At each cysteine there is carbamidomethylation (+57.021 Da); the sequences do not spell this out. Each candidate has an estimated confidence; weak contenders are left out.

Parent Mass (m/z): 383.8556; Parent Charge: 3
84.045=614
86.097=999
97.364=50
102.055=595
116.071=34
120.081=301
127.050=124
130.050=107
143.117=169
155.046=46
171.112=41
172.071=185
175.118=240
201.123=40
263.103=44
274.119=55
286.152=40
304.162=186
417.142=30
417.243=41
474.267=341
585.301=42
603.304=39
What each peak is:
| m/z | ion |
|---|---|
| 86.097 | immonium L/I |
| 84.045 | immonium E-H2O |
| 102.055 | immonium E |
| 474.267 | y4 |
| 120.081 | immonium F |
| 175.118 | y1 |
| 304.162 | y2 |
| 172.071 | b2 |
| 143.117 | internal GL-CO |
| 155.046 | b2-NH3 |
| 263.103 | internal FD |
| 585.301 | y5-H2O |
| 171.112 | internal GL |
| 417.243 | y3 |
| 286.152 | y2-H2O |
| 603.304 | y5 |
| 417.142 | b4-NH3 |
Best match: GNFDLEGLER, probability 99%
Explained intensity: 91% | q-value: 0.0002 | Taxon: Escherichia coli | Measured neutral mass: 1148.545 Da | Residues whose order the peaks leave open: G1-N2, F3-L5

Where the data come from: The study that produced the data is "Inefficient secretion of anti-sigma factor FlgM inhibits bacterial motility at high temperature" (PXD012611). Sample source (organism): Escherichia coli. Sample details: run type: fraction series; material: cells; pool: peptides of all growth temperatures (37°C and 42°C); extract: high pH reversed-phase peptide fraction. Digestion was done with trypsin. Run on Q Exactive.